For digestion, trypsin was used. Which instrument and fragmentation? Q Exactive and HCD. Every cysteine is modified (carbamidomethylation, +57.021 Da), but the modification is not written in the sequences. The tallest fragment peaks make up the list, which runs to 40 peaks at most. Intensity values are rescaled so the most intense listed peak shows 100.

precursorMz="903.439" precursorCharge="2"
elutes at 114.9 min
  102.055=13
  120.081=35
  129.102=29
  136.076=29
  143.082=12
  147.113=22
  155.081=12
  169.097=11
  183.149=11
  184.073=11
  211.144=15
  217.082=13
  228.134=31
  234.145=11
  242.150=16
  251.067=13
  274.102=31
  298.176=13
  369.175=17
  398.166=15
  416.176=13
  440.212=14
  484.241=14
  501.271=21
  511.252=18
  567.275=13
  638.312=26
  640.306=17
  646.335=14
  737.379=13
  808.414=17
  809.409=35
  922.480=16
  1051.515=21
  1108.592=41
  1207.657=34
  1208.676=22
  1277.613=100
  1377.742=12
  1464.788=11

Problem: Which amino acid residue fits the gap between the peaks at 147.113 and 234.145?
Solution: Delta = 87.032; match: serine (S) (residue mass 87.032).

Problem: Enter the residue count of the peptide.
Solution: 18 amino acid residues.

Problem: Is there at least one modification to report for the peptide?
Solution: None to report.

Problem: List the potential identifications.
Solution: AASEGLPEGWAVAFDASK (prob. 99%)

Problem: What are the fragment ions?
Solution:
147.113,y_1
234.145,y_2
567.275,y_5
638.312,y_6
737.379,y_7
808.414,y_8
1051.515,y_10
1277.613,y_12
143.082,b_2
416.176,b_5
129.102,y_1-H2O
398.166,b_5-H2O
511.252,b_6-H2O
242.150,int. AVA
274.102,int. SEG
640.306,int. PEGWAV
102.055,imm. E
120.081,imm. F

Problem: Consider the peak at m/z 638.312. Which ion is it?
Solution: The identity of the m/z 638.312 peak is y_6: the last 6 residues (AFDASK), charge 1+.